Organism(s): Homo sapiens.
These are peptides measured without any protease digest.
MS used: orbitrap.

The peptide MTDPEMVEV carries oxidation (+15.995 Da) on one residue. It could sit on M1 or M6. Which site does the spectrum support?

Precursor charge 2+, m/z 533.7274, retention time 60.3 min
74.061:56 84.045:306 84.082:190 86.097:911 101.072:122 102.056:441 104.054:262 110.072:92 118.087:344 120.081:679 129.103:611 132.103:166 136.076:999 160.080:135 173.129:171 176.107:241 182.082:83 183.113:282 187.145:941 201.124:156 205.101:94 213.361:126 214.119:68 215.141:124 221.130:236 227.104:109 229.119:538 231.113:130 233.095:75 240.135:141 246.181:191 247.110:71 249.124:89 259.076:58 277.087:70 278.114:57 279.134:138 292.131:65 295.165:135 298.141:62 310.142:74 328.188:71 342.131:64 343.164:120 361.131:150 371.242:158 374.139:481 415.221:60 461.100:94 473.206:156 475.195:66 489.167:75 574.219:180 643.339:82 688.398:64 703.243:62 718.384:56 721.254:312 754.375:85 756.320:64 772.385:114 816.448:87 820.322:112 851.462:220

The modification is placed on M6, which gives MTDPEM[+15.9949]VEV. Modification at M6 explains b(2) at 233.095 and b(5) at 574.219; modification at M1 does not.

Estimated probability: 0.99
Fragment assignments: y(1) at 118.087; b(2) at 233.095; b(5) at 574.219; b(6) at 721.254; b(7) at 820.322; y(2)-H2O at 229.119; y(3)-H2O at 328.188; b(6)-H2O at 703.243; b(7)-CH4SO at 756.320; a(2) at 205.101; immonium T at 74.061; immonium E-H2O at 84.045; immonium E at 102.056; immonium M at 104.054